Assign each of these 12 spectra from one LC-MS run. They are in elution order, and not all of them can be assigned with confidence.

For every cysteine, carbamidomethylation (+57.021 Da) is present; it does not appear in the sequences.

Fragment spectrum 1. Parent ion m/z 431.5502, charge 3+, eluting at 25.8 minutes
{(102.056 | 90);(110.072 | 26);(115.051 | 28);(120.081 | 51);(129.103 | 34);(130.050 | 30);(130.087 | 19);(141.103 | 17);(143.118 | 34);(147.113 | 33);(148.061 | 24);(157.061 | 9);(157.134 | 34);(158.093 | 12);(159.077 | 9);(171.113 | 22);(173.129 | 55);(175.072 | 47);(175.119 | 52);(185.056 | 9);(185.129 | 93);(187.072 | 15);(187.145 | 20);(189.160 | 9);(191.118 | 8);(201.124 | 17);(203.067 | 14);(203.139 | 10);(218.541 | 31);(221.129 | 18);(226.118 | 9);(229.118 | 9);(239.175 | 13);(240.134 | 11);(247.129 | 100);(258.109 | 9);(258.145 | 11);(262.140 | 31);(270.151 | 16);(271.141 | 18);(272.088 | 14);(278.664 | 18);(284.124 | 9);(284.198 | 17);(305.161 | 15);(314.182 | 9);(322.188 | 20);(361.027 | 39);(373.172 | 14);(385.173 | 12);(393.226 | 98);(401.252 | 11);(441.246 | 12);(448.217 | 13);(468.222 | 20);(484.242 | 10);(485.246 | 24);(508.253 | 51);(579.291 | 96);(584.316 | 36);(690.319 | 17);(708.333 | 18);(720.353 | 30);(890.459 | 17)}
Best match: DSSLGLSK[+114.0429]EDK [0.90]
Theoretical neutral mass: 1291.6256 Da; Matched intensity: 21%; Cleavages seen: 5 of 10; Residues whose order the peaks leave open: D1-S2, S3-L4, G5-L6, S7-E9
Fragment ions:
  102.056 Imm-E
  129.103 y1-H2O
  130.087 y1-NH3
  147.113 y1
  175.072 a2
  185.056 b2-H2O
  203.067 b2
  262.140 y2
  272.088 b3-H2O
  373.172 y3-H2O
  385.173 b4-H2O
  720.353 y5
  890.459 y7

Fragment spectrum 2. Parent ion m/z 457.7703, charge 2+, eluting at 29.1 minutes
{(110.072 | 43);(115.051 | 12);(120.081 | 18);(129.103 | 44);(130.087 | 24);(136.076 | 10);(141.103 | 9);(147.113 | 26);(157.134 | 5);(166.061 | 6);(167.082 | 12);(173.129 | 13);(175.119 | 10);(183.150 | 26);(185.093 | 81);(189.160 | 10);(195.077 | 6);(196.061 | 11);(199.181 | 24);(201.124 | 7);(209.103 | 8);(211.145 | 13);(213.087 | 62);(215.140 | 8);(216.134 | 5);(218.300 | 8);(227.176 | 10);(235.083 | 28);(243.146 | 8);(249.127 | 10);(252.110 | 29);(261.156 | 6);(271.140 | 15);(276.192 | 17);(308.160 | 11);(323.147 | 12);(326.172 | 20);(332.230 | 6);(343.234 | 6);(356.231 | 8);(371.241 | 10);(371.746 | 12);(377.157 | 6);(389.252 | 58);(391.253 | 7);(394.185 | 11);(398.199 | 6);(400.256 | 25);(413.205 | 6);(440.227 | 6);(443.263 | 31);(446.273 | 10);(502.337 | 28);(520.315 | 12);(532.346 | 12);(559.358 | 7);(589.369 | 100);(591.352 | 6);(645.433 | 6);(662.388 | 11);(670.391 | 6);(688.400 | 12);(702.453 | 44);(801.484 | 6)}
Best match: DPLSLK[+114.0429]K [0.99]
Theoretical neutral mass: 913.5233 Da; Matched intensity: 58%; Cleavages seen: 6 of 6; Residues whose order the peaks leave open: none
Fragment ions:
  129.103 y1-H2O
  130.087 y1-NH3
  147.113 y1
  173.129 internal-LS-CO
  183.150 internal-PL-CO
  185.093 a2
  195.077 b2-H2O
  201.124 internal-LS
  211.145 internal-PL
  213.087 b2
  308.160 b3-H2O
  326.172 b3
  356.231 internal-LK[+114.0429]
  371.241 y2-H2O
  389.252 y2
  391.253 y6-H2O 2+
  400.256 y6 2+
  413.205 b4
  443.263 internal-SLK[+114.0429]
  502.337 y3
  589.369 y4
  702.453 y5

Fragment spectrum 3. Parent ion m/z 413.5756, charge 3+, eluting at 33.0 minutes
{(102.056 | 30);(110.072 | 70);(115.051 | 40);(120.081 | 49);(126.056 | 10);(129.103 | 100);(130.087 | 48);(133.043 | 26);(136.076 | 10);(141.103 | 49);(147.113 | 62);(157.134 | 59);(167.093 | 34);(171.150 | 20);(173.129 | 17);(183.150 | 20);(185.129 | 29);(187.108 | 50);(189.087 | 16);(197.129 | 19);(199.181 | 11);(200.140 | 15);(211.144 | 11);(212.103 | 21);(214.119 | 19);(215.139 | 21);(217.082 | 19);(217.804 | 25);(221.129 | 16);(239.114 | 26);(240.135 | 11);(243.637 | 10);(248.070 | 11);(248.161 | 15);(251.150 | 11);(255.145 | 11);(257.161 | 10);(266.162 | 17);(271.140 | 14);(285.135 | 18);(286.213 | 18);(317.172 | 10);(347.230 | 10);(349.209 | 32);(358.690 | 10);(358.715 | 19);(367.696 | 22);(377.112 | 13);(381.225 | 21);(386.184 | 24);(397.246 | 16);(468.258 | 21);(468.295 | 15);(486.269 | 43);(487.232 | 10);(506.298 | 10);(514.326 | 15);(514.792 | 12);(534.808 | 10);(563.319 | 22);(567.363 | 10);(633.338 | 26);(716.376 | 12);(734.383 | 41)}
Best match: IPPNVEK[+114.0429]SIK [0.90]
Theoretical neutral mass: 1237.7030 Da; Matched intensity: 21%; Cleavages seen: 4 of 9; Residues whose order the peaks leave open: P3-K7, S8-I9
Fragment ions:
  102.056 Imm-E
  129.103 y1-H2O
  130.087 y1-NH3
  147.113 y1
  183.150 a2
  211.144 b2
  347.230 y3
  514.792 y8 2+
  563.319 y9 2+

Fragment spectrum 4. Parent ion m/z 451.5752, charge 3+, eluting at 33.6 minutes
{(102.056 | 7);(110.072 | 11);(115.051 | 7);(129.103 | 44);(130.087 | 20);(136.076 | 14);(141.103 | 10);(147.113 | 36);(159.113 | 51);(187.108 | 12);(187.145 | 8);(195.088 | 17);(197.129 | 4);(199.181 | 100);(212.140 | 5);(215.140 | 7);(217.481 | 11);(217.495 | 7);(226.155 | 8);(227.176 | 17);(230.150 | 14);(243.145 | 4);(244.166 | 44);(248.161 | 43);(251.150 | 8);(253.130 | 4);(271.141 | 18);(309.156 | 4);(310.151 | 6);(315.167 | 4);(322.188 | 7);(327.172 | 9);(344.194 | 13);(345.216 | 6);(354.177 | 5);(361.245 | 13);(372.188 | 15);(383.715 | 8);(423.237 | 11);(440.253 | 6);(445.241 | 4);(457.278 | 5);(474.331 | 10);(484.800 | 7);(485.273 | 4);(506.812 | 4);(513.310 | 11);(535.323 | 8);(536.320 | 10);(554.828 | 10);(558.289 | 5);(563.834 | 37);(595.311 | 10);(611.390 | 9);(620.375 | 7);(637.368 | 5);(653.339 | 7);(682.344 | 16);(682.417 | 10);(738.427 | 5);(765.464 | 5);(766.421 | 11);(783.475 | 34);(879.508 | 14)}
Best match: SVK[+114.0429]EISSYTPK [0.99]
Theoretical neutral mass: 1351.6983 Da; Matched intensity: 31%; Cleavages seen: 7 of 10; Residues whose order the peaks leave open: S1-V2, K3-E4, S7-Y8
Fragment ions:
  102.056 Imm-E
  129.103 y1-H2O
  130.087 y1-NH3
  136.076 Imm-Y
  147.113 y1
  159.113 a2
  187.108 b2
  226.155 y2-H2O
  244.166 y2
  345.216 y3
  485.273 internal-K[+114.0429]EI
  558.289 b4
  595.311 y5
  682.344 y6

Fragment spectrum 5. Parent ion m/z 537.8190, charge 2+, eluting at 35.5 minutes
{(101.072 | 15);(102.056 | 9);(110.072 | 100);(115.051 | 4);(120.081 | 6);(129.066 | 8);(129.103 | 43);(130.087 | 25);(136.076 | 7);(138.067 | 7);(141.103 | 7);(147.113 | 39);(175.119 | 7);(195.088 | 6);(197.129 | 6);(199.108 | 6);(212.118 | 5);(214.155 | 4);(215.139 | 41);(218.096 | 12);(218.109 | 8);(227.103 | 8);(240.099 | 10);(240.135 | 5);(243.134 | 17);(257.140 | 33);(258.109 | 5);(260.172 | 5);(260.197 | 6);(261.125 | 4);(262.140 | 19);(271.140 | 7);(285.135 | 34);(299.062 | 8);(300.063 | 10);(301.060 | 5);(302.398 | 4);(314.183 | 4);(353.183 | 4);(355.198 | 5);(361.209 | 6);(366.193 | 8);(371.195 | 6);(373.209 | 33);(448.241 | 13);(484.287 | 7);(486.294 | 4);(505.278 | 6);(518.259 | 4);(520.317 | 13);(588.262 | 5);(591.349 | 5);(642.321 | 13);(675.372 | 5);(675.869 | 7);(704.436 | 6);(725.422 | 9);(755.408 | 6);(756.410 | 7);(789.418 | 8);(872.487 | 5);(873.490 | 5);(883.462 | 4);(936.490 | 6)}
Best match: K[+114.0429]QLAPYLK [0.90]
Theoretical neutral mass: 1073.6233 Da; Matched intensity: 22%; Cleavages seen: 5 of 7; Residues whose order the peaks leave open: K1-Q2, P5-Y6
Fragment ions:
  101.072 Imm-Q
  129.103 y1-H2O
  130.087 y1-NH3
  136.076 Imm-Y
  147.113 y1
  260.197 y2
  484.287 b3
  520.317 y4
  591.349 y5
  704.436 y6
Looks chimeric with: HFVGM[+15.9949]LPEK/2 at m/z 537.28, with b2 285.135, y3 373.209, y4 486.294, b5 588.262, y7 789.418, y8 936.490

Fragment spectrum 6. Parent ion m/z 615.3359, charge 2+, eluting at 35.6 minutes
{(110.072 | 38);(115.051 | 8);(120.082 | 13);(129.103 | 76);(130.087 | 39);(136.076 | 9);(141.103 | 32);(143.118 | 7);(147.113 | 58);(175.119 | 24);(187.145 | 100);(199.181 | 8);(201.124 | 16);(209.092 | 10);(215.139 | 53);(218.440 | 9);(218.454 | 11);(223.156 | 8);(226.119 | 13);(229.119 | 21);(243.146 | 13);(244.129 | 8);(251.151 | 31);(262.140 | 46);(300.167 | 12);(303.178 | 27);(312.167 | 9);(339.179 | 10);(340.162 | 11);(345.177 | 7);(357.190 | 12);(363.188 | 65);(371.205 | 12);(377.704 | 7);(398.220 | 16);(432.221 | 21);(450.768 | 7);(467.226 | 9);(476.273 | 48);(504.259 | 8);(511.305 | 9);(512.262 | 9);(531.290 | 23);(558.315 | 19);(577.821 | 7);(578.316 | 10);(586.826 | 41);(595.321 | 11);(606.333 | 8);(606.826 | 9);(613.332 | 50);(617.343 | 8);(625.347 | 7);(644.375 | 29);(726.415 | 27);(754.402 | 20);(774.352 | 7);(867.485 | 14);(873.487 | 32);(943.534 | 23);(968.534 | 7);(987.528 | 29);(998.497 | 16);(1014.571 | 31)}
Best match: K[+114.0429]NFLHLTDK [0.99]
Theoretical neutral mass: 1228.6564 Da; Matched intensity: 66%; Cleavages seen: 8 of 8; Residues whose order the peaks leave open: none
Fragment ions:
  110.072 Imm-H
  120.082 Imm-F
  129.103 y1-H2O
  130.087 y1-NH3
  147.113 y1
  187.145 internal-LT-CO
  215.139 internal-LT
  223.156 internal-LH-CO
  244.129 y2-H2O
  251.151 internal-LH
  262.140 y2
  300.167 b4-H2O 2+
  339.179 b2-H2O
  340.162 b2-NH3
  345.177 y3-H2O
  357.190 b2
  363.188 y3
  377.704 b5 2+
  398.220 internal-FLH
  467.226 internal-HLTD
  476.273 y4
  504.259 b3
  511.305 internal-FLHL
  512.262 internal-NFLH
  595.321 y5-H2O
  606.333 precursor-H2O 2+
  606.826 precursor-NH3 2+
  613.332 y5
  617.343 b4
  726.415 y6
  754.402 b5
  867.485 b6
  873.487 y7
  968.534 b7
  987.528 y8

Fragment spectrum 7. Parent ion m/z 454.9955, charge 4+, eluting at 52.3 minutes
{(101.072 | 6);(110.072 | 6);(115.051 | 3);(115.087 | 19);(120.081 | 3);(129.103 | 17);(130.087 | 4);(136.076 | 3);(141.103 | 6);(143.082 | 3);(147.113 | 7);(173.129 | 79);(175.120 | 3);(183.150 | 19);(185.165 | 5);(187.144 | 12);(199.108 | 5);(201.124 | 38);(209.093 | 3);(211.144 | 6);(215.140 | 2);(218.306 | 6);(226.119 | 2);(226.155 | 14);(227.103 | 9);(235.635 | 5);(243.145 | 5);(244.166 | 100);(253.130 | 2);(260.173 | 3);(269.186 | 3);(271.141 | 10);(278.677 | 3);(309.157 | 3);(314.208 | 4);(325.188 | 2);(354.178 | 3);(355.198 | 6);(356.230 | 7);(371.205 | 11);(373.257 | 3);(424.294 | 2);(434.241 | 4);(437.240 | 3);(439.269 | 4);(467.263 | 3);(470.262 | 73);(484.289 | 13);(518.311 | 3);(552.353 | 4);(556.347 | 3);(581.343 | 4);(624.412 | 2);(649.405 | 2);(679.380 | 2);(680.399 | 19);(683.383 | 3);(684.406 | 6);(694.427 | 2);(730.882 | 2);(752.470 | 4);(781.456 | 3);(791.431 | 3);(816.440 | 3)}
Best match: TLAASDVTK[+114.0429]HYELVR [0.60]
Fragment ions:
  110.072 Imm-H
  136.076 Imm-Y
  175.120 y1
  187.144 a2
  215.140 b2
  679.380 y5
  730.882 y11 2+
  816.440 y6

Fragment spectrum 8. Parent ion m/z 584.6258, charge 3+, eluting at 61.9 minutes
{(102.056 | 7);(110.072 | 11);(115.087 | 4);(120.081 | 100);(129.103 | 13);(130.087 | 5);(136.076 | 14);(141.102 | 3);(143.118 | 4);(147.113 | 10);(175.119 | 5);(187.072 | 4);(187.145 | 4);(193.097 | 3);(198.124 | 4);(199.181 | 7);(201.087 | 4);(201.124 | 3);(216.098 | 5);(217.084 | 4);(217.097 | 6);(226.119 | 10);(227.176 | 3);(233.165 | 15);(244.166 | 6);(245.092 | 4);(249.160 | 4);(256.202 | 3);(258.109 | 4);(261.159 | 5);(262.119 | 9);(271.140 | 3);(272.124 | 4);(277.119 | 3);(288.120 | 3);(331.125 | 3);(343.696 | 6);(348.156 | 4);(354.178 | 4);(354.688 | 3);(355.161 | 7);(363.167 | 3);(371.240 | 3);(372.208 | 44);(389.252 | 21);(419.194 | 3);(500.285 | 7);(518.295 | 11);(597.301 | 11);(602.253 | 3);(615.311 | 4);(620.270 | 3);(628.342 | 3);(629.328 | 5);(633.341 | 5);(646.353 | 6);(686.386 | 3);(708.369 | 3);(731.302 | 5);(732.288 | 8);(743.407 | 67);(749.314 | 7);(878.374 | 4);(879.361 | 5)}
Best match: FNTDAAEFIPQEK[+114.0429]K [0.99]
Theoretical neutral mass: 1750.8526 Da; Matched intensity: 79%; Cleavages seen: 9 of 13; Residues whose order the peaks leave open: F1-N2, D4-A6, F8-I9
Fragment ions:
  102.056 Imm-E
  120.081 Imm-F
  129.103 y1-H2O
  130.087 y1-NH3
  147.113 y1
  187.072 internal-DA
  198.124 internal-PQ-CO
  201.087 internal-AE
  216.098 internal-NT
  217.084 internal-TD
  226.119 internal-PQ
  233.165 internal-FI-CO
  245.092 b2-NH3
  258.109 internal-QE
  261.159 internal-FI
  262.119 b2
  272.124 internal-AAE
  277.119 internal-EF
  288.120 internal-TDA
  331.125 internal-NTD
  348.156 internal-AEF
  355.161 internal-PQE
  363.167 b3
  371.240 y2-H2O
  372.208 y5 2+
  389.252 y2
  419.194 internal-AAEF
  500.285 y3-H2O
  518.295 y3
  597.301 internal-PQEK[+114.0429]
  602.253 b6-H2O
  620.270 b6
  628.342 y4-H2O
  629.328 y4-NH3
  646.353 y4
  731.302 b7-H2O
  732.288 b7-NH3
  743.407 y5
  749.314 b7
  878.374 b8-H2O
  879.361 b8-NH3

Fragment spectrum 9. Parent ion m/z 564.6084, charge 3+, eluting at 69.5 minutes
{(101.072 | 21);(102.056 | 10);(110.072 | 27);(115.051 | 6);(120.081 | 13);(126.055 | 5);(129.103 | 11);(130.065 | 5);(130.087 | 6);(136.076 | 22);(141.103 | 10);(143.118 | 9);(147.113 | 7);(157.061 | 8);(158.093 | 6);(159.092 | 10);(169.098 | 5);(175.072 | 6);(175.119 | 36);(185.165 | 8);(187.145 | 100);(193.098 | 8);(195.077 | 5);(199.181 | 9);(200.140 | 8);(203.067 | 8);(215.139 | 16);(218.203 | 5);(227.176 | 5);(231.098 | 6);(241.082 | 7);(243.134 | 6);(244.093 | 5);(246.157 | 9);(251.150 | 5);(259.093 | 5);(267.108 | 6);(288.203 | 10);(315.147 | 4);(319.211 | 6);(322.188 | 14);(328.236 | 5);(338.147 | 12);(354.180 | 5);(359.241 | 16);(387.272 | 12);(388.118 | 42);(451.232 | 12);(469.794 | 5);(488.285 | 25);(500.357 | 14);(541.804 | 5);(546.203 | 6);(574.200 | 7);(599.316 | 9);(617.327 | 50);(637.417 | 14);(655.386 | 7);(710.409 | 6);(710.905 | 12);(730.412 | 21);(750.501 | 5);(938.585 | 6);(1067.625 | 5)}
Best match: EEM[+15.9949]WQK[+114.0429]IEELAR [0.99]
Theoretical neutral mass: 1690.7985 Da; Matched intensity: 37%; Cleavages seen: 7 of 11; Residues whose order the peaks leave open: M3-K6
Fragment ions:
  101.072 Imm-Q
  102.056 a1
  158.093 y1-NH3
  159.092 Imm-W
  175.119 y1
  231.098 a2
  241.082 b2-H2O
  246.157 y2
  259.093 b2
  359.241 y3
  388.118 b3-H2O
  488.285 y4
  541.804 y8-H2O 2+
  574.200 b4-H2O
  599.316 y5-H2O
  617.327 y5
  730.412 y6

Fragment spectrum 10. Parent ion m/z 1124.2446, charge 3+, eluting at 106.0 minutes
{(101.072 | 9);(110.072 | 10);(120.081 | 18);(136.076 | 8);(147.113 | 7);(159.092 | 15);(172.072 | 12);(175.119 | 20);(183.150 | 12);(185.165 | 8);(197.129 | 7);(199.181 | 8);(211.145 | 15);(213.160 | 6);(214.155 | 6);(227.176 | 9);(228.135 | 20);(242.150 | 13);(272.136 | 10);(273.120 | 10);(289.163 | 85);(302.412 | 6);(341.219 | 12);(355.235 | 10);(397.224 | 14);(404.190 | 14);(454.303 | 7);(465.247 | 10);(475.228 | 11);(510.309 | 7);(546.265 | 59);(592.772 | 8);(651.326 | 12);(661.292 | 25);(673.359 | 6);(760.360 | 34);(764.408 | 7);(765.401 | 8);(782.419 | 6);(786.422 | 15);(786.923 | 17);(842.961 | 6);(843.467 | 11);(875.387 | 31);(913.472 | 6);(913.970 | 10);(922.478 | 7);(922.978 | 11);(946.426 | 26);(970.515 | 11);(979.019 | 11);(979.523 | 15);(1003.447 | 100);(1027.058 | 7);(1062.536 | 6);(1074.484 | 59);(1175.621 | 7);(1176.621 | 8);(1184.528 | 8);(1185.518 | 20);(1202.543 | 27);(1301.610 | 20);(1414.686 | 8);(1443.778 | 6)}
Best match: GNTPLWLAANGGHLDVVQLLVQAGADVDAADNR [0.99]
Theoretical neutral mass: 3369.7066 Da; Matched intensity: 87%; Cleavages seen: 18 of 32; Residues whose order the peaks leave open: G1-N2, P4-L7, A8-Q18
Fragment ions:
  101.072 Imm-Q
  110.072 Imm-H
  159.092 Imm-W
  172.072 b2
  175.119 y1
  183.150 internal-PL-CO
  185.165 internal-LV-CO
  199.181 internal-LL-CO
  211.145 internal-PL
  213.160 internal-LV
  214.155 internal-QL-CO
  227.176 internal-LL
  228.135 internal-VQ
  242.150 internal-QL
  272.136 y2-NH3
  273.120 b3
  289.163 y2
  341.219 internal-VQL
  355.235 internal-QLL
  397.224 internal-PLW
  404.190 y3
  454.303 internal-VQLL
  465.247 b5-H2O
  475.228 y4
  510.309 internal-PLWL
  546.265 y5
  592.772 y12-H2O 2+
  651.326 b6-H2O
  661.292 y6
  760.360 y7
  764.408 b7-H2O
  765.401 b7-NH3
  782.419 b7
  875.387 y8
  913.472 b18-H2O 2+
  913.970 b18-NH3 2+
  922.478 b18 2+
  922.978 b18 2+ isotope
  946.426 y9
  970.515 b19-NH3 2+
  979.019 b19 2+
  979.523 b19 2+ isotope
  1003.447 y10
  1027.058 b20-NH3 2+
  1074.484 y11
  1184.528 y12-H2O
  1185.518 y12-NH3
  1202.543 y12
  1301.610 y13
  1414.686 y14

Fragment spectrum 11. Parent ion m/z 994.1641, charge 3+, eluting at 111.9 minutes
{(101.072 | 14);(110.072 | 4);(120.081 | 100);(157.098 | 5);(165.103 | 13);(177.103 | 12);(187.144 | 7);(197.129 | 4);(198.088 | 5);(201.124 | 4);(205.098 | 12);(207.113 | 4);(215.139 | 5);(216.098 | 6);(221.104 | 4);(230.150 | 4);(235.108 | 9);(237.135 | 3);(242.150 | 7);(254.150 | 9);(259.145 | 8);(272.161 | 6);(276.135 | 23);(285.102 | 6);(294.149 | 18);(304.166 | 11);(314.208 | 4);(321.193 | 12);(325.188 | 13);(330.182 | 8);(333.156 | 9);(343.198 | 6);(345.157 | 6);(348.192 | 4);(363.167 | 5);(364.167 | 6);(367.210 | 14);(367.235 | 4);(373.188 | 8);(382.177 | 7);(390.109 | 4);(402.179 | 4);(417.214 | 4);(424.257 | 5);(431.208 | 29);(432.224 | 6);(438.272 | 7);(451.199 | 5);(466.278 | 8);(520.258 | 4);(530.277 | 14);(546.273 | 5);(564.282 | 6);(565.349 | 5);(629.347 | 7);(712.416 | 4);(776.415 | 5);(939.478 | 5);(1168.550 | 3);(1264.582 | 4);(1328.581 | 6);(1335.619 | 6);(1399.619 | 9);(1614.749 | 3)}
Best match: VGFQSFFSLIAGLTIACNDYFVVHM[+15.9949]K [0.90]
Theoretical neutral mass: 2979.4663 Da; Matched intensity: 63%; Cleavages seen: 12 of 25; Residues whose order the peaks leave open: V1-G2, S5-I15, N18-D19, M25-K26
Fragment ions:
  101.072 Imm-Q
  110.072 Imm-H
  120.081 Imm-F
  157.098 b2
  230.150 y2-CH4SO
  242.150 internal-IAG
  254.150 internal-GLT-H2O
  272.161 internal-GLT
  294.149 y2
  304.166 b3
  314.208 internal-SLI
  330.182 internal-FSL-H2O
  333.156 internal-GFQ
  343.198 internal-AGLT
  345.157 internal-FQS-H2O
  348.192 internal-FSL
  363.167 internal-FQS
  364.167 internal-SFF-H2O
  367.210 y3-CH4SO
  382.177 internal-SFF
  390.109 internal-CND
  431.208 y3
  432.224 b4
  466.278 y4-CH4SO
  530.277 y4
  565.349 y5-CH4SO
  629.347 y5
  712.416 y6-CH4SO
  776.415 y6
  939.478 y7
  1168.550 y9
  1264.582 y10-CH4SO
  1328.581 y10
  1335.619 y11-CH4SO
  1399.619 y11

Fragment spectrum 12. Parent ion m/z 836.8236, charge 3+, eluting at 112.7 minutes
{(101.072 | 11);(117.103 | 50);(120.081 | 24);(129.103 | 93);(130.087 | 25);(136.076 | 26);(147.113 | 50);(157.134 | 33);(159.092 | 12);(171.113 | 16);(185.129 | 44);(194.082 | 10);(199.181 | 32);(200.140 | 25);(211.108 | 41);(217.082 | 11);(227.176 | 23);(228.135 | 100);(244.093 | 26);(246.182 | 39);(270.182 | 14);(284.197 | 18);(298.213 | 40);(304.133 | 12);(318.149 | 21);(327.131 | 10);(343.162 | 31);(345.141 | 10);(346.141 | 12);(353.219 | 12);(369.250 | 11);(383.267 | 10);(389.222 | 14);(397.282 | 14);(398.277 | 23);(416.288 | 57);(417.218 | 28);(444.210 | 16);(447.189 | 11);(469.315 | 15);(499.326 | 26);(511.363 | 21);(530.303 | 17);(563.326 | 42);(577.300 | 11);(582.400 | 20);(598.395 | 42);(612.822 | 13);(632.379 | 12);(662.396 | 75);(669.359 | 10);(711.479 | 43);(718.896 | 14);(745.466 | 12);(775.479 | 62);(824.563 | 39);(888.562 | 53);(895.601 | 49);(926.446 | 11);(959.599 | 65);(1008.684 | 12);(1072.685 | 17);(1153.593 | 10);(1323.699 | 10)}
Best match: VQDTFTYAKVVALIAIIVM[+15.9949]GLVK [0.99]
Theoretical neutral mass: 2507.4437 Da; Matched intensity: 86%; Cleavages seen: 14 of 22; Residues whose order the peaks leave open: V1-Q2, F5-V10, V11-A12, G20-L21
Fragment ions:
  101.072 Imm-Q
  120.081 Imm-F
  129.103 y1-H2O
  130.087 y1-NH3
  136.076 Imm-Y
  147.113 y1
  157.134 internal-AL-CO
  171.113 internal-VA
  185.129 internal-AL
  199.181 internal-LI-CO
  200.140 a2
  211.108 b2-NH3
  217.082 internal-DT
  227.176 internal-LI
  228.135 b2
  244.093 internal-QD
  246.182 y2
  270.182 internal-VVA
  284.197 internal-VAL
  298.213 internal-ALI
  304.133 internal-VM[+15.9949]G
  318.149 internal-M[+15.9949]GL
  327.131 internal-QDT-H2O
  343.162 b3
  345.141 internal-QDT
  369.250 internal-ALIA
  383.267 internal-VVAL
  397.282 internal-VALI
  398.277 y4-H2O
  416.288 y4
  417.218 internal-IVM[+15.9949]G
  444.210 b4
  499.326 y5-CH4SO
  563.326 y5
  577.300 b10 2+
  598.395 y6-CH4SO
  662.396 y6
  711.479 y7-CH4SO
  718.896 b13 2+
  775.479 y7
  824.563 y8-CH4SO
  888.562 y8
  895.601 y9-CH4SO
  959.599 y9
  1008.684 y10-CH4SO
  1072.685 y10
  1153.593 b10
  1323.699 b12

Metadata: Organism: Homo sapiens. The study develops a data-independent acquisition workflow for antibody-enriched diGly (ubiquitin remnant) peptides and applies it to TNF signaling and the circadian ubiquitinome in human cell lines. Experimental condition: strain: U2OS; material: cells; treatment: MG132 (proteasome inhibitor); dose: 10 µM; time: 4 h; medium: DMEM with 10% fetal bovine serum; extract: diGly (K-ε-GG) antibody enrichment; fraction: pool P2. Digestion was done with trypsin. Fragmentation: HCD; instrument: Q Exactive.